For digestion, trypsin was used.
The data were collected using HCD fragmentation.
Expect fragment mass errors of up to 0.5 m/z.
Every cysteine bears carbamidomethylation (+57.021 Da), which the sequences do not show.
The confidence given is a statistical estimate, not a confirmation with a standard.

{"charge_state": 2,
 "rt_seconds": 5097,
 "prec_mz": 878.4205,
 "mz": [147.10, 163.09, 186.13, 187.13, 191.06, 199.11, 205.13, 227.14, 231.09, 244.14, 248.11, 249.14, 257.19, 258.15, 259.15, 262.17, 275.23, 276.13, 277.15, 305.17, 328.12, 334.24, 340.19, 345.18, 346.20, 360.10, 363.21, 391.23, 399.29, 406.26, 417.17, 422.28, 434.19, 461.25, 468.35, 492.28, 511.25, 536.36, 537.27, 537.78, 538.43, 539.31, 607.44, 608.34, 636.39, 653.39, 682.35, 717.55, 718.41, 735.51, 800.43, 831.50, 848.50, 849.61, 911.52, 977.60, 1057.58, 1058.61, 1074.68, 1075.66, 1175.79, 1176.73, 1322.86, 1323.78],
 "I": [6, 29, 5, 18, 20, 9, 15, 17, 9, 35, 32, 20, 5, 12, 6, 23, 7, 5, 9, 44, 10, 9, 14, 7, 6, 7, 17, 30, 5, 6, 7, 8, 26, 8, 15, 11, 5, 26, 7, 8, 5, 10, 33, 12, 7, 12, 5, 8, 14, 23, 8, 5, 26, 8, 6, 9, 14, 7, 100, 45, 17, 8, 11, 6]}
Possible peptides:
1. (carb)-FGGEFTPELQANFQK [probable, 90%]
PTMs: carbamylation on the N-terminus
Theoretical neutral mass: 1754.8264 Da
Intensity explained: 62%
Bonds covered: 14 of 14
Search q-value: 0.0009
Interpreted peaks: 147.10 [y1], 163.09 [a1], 191.06 [b1], 248.11 [b2], 257.19 [y2-H2O], 258.15 [y2-NH3], 275.23 [y2], 277.15 [a3], 305.17 [b3], 406.26 [a4], 417.17 [b4-NH3], 422.28 [y3], 434.19 [b4], 536.36 [y4], 537.27 [y4 M+1], 537.78 [y9^2], 607.44 [y5], 608.34 [y5 M+1], 682.35 [b6], 718.41 [y6-NH3], 735.51 [y6], 831.50 [y7-NH3], 848.50 [y7], 849.61 [y7 M+1], 977.60 [y8], 1057.58 [y9-NH3], 1058.61 [y9-NH3 M+1], 1074.68 [y9], 1075.66 [y9 M+1], 1175.79 [y10], 1176.73 [y10 M+1], 1322.86 [y11], 1323.78 [y11 M+1]